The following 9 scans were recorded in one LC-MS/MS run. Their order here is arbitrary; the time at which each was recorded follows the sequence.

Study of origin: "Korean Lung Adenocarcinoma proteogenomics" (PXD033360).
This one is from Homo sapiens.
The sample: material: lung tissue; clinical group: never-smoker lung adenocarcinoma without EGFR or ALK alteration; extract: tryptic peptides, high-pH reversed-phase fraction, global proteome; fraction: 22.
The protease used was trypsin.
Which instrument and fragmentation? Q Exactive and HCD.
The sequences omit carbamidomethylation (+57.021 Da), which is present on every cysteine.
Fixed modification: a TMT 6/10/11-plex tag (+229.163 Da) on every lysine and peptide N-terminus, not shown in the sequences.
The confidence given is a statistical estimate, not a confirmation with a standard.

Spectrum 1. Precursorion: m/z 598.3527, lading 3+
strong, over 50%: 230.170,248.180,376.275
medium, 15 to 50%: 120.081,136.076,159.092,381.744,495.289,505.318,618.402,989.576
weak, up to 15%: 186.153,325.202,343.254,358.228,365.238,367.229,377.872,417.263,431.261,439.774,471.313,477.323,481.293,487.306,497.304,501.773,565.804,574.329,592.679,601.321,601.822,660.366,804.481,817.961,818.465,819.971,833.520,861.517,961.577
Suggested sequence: RQYLAQWLEK (almost certain, 99%)
Peak labels: 376.28 y1; 505.32 y2; 618.40 y3; 804.48 y4; 861.52 b5; 431.26 b5^2; 989.58 b6; 495.29 b6^2; 487.31 y2-H2O; 497.30 b2-NH3; 660.37 b3-NH3; 833.52 a5; 961.58 a6; 592.68 parent-NH3^3; 136.08 immonium Y; 159.09 immonium W; 230.17 tag ion
RT: 149.0 min

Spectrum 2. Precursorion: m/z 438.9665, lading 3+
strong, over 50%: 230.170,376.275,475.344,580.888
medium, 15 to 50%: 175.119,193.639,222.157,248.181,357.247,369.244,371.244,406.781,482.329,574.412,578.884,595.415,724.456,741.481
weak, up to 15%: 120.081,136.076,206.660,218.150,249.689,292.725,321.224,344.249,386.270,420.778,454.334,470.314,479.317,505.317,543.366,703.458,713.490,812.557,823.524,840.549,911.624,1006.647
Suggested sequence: RILEVVK (almost certain, 99%)
Peak labels: 376.28 y1; 475.34 y2; 574.41 y3; 703.46 y4; 386.27 b1; 193.64 b1^2; 741.48 b4; 371.24 b4^2; 840.55 b5; 420.78 b5^2; 470.31 b6^2; 482.33 b2-NH3; 595.42 b3-NH3; 724.46 b4-NH3; 823.52 b5-NH3; 713.49 a4; 812.56 a5; 230.17 tag ion
RT: 122.0 min

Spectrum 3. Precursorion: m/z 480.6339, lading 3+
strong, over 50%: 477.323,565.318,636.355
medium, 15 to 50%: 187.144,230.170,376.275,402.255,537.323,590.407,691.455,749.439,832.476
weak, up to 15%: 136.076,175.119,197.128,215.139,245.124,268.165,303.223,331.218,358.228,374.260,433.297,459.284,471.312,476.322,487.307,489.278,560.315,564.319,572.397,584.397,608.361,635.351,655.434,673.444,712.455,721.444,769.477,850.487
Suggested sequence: TAYALTLTK (almost certain, 99%)
Peak labels: 376.28 y1; 477.32 y2; 590.41 y3; 691.46 y4; 331.22 b1; 402.26 b2; 565.32 b3; 636.36 b4; 749.44 b5; 850.49 b6; 572.40 y3-H2O; 673.44 y4-H2O; 832.48 b6-H2O; 303.22 a1; 374.26 a2; 537.32 a3; 608.36 a4; 721.44 a5; 187.14 internal LT-CO; 197.13 internal LT-H2O; 215.14 internal LT; 136.08 immonium Y; 230.17 tag ion
RT: 145.3 min

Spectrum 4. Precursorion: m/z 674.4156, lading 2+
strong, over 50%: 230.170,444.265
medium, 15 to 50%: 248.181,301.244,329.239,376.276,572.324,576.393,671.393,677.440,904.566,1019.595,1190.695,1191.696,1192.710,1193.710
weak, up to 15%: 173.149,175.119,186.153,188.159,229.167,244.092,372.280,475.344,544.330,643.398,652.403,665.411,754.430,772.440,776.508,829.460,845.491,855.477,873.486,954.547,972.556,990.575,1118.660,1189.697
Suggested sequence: VDQVTTVK (almost certain, 99%)
Peak labels: 376.28 y1; 475.34 y2; 576.39 y3; 677.44 y4; 776.51 y5; 904.57 y6; 1019.60 y7; 329.24 b1; 444.27 b2; 572.32 b3; 671.39 b4; 772.44 b5; 873.49 b6; 972.56 b7; 754.43 b5-H2O; 855.48 b6-H2O; 954.55 b7-H2O; 301.24 a1; 544.33 a3; 643.40 a4; 845.49 a6; 665.41 parent-H2O^2; 244.09 internal DQ; 230.17 tag ion
RT: 116.3 min

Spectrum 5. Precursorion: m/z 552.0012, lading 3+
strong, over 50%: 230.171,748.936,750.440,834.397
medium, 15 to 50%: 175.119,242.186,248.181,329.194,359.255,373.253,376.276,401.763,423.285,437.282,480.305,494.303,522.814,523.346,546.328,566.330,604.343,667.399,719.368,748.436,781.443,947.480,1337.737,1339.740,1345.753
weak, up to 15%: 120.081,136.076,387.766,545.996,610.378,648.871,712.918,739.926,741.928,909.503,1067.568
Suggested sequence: KGTGANGSFK (almost certain, 99%)
Peak labels: 376.28 y1; 523.35 y2; 610.38 y3; 667.40 y4; 781.44 y5; 909.50 y7; 1067.57 y9; 373.25 b3^2; 401.76 b4^2; 437.28 b5^2; 494.30 b6^2; 522.81 b7^2; 566.33 b8^2; 546.00 parent-H2O^3; 546.33 parent-NH3^3; 120.08 immonium F; 230.17 tag ion
RT: 94.5 min

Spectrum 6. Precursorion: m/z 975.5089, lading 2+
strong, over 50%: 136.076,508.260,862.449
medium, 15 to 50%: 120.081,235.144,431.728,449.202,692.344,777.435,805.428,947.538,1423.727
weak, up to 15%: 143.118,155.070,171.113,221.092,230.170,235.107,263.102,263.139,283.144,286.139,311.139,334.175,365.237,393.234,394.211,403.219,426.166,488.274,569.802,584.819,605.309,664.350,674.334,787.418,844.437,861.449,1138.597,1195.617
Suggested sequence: YDPSIGIYGLDFYVV (almost certain, 99%)
Peak labels: 393.23 b1; 508.26 b2; 605.31 b3; 692.34 b4; 805.43 b5; 862.45 b6; 1138.60 b8; 1195.62 b9; 1423.73 b11; 674.33 b4-H2O; 787.42 b5-H2O; 844.44 b6-H2O; 365.24 a1; 664.35 a4; 777.44 a5; 143.12 internal IG-CO; 171.11 internal IG; 221.09 internal YG; 235.11 internal DF-CO; 235.14 internal YV-CO; 263.10 internal DF; 263.14 internal YV; 283.14 internal FY-CO; 286.14 internal GLD; 311.14 internal FY; 334.18 internal GIY; 426.17 internal DFY; 449.20 internal YGLD; 120.08 immonium F; 136.08 immonium Y; 230.17 tag ion
RT: 182.1 min

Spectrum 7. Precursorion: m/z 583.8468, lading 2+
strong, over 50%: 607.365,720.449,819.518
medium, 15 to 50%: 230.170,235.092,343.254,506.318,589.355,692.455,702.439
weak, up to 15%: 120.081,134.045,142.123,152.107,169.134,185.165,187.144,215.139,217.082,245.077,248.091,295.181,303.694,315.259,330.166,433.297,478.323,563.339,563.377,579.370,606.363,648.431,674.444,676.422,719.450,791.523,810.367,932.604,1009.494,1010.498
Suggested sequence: LYTLVLTD (highly likely, 95%)
Peak labels: 134.05 y1; 235.09 y2; 343.25 b1; 506.32 b2; 607.37 b3; 720.45 b4; 819.52 b5; 932.60 b6; 217.08 y2-H2O; 330.17 y3-H2O; 589.36 b3-H2O; 702.44 b4-H2O; 315.26 a1; 478.32 a2; 579.37 a3; 692.46 a4; 791.52 a5; 187.14 internal TL-CO; 215.14 internal TL; 230.17 tag ion
RT: 178.5 min

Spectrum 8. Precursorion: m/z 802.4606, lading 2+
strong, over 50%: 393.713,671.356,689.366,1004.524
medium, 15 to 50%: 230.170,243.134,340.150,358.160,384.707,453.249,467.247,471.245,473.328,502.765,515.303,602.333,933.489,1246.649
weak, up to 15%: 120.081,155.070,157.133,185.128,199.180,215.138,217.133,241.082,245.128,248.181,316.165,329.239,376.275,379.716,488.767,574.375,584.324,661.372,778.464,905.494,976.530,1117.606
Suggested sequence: VADSSPFALELLI (almost certain, 99%)
Peak labels: 329.24 b1; 515.30 b3; 602.33 b4; 689.37 b5; 933.49 b7; 1004.52 b8; 1117.61 b9; 1246.65 b10; 584.32 b4-H2O; 671.36 b5-H2O; 661.37 a5; 905.49 a7; 976.53 a8; 157.13 internal AL-CO; 185.13 internal AL; 215.14 internal LE-CO; 217.13 internal PF-CO; 243.13 internal LE; 245.13 internal PF; 316.17 internal PFA; 120.08 immonium F; 230.17 tag ion
RT: 182.2 min

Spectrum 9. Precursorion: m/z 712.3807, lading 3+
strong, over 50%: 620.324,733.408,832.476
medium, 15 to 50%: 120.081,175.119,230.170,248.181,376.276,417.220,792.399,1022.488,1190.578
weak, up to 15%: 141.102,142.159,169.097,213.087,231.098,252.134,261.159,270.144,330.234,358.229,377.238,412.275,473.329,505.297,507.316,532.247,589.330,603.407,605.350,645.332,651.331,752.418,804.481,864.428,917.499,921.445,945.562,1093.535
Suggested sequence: QFDIVLPATEFLDQNR (almost certain, 99%)
Peak labels: 175.12 y1; 417.22 y3; 532.25 y4; 645.33 y5; 792.40 y6; 921.45 y7; 1022.49 y8; 1093.54 y9; 1190.58 y10; 358.23 b1; 505.30 b2; 620.32 b3; 733.41 b4; 832.48 b5; 945.56 b6; 330.23 a1; 804.48 a5; 141.10 internal PA-CO; 169.10 internal PA; 213.09 internal TE-H2O; 231.10 internal TE; 252.13 internal PAT-H2O; 261.16 internal FL; 270.14 internal PAT; 120.08 immonium F; 230.17 tag ion
RT: 176.7 min